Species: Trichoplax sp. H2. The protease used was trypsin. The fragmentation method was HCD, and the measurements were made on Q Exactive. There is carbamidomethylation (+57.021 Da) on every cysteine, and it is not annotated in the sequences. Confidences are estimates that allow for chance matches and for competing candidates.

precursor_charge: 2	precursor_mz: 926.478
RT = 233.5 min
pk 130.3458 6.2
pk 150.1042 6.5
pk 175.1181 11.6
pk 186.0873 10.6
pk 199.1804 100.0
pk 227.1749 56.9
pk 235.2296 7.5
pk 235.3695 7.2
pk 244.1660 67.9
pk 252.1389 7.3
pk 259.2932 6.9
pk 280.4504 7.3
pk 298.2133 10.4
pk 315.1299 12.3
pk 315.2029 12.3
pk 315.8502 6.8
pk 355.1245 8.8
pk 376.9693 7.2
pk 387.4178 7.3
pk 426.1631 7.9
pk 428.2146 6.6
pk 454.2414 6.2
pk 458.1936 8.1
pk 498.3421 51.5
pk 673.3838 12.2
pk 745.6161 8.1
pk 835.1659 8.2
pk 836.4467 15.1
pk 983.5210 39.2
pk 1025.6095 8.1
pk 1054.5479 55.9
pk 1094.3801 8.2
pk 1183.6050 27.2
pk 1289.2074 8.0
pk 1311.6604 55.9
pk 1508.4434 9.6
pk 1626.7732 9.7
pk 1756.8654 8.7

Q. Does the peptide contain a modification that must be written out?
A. No.

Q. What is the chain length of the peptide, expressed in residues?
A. Length: 18 residues.

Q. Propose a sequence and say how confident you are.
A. IIANEGAEAFYTGSLAPK
How sure: near certain, 99%

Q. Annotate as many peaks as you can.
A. 186.0873 = int(AN), 199.1804 = a2, 227.1749 = b2, 244.1660 = y2, 298.2133 = b3, 315.1299 = int(ANE), 315.2029 = y3, 428.2146 = int(IANE), 673.3838 = y7, 836.4467 = y8, 983.5210 = y9, 1054.5479 = y10, 1183.6050 = y11, 1311.6604 = y13

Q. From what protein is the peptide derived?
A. Gamma-glutamyltransferase (TRIADDRAFT_59244, B3S594, Trichoplax adhaerens), residues 228 to 245.